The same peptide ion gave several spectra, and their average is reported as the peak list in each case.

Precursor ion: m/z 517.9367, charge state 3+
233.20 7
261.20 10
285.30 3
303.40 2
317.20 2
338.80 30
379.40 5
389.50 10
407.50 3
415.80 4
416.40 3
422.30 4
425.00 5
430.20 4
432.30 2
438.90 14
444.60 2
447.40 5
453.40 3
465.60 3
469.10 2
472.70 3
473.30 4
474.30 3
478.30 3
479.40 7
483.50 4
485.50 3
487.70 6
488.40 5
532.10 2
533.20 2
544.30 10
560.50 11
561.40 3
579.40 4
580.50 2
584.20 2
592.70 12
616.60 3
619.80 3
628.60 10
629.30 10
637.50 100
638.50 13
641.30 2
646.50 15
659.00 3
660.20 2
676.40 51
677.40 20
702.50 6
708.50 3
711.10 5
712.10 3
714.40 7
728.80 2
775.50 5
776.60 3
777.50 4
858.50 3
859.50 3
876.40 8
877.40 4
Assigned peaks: 432.30 (y3), 579.40 (y4), 676.40 (y5), 338.80 (y5 2+), 777.50 (y6), 389.50 (y6 2+), 646.50 (y10 2+), 261.20 (b2), 447.40 (b3), 560.50 (b4), 775.50 (b6), 876.40 (b7), 438.90 (b7 2+), 544.30 (y9-H2O 2+), 637.50 (y10-H2O 2+), 629.30 (b5-H2O), 233.20 (a2), 677.40 (y5 iso1), 776.60 (b6 iso1), 877.40 (b7 iso1)
Rank 1: LFWLSQTPFEQR [very strong, 99%]
Modified residues: none
Elemental formula: C74H106N18O19
Monoisotopic mass: 1550.7882 Da
Explained intensity: 65%
From protein: Catalase HPII (katE, P21179)
Organism: Escherichia coli
Stretches of unproven order: L1-F2, S5-Q6, E10-R12

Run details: Sample: Escherichia coli. Frag. method: CID. MS2 resolution: low (0.5 m/z tolerance).